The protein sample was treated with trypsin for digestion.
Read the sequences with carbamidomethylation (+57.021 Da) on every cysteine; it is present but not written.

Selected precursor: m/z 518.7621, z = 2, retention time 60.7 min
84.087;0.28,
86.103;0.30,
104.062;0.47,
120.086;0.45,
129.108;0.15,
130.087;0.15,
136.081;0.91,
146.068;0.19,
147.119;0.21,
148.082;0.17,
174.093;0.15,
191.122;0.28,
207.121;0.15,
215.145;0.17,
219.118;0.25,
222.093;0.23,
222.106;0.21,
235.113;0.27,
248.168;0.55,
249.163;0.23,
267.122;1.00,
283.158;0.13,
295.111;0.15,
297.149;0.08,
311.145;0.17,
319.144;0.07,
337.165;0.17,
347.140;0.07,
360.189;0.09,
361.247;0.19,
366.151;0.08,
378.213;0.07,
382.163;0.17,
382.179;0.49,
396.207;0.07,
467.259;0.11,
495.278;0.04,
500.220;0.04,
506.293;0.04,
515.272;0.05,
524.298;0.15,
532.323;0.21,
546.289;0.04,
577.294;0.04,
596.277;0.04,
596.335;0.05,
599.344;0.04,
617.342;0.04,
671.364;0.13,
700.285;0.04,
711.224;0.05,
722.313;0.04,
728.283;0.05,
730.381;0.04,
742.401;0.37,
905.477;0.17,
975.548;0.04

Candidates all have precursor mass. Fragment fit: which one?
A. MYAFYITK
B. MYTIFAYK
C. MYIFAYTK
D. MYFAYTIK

Choice A (MYAFYITK). b and y ions matched to peaks: 8 for A, 3 for B, 4 for C and 5 for D.

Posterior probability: 0.99
Assigned peaks: [(130.09, "y1-17"), (248.17, "y2"), (267.12, "a2"), (295.11, "b2"), (361.25, "y3"), (366.15, "b3"), (382.18, "YAF internal"), (506.29, "y4-18"), (524.30, "y4"), (671.36, "y5"), (742.40, "y6"), (905.48, "y7")]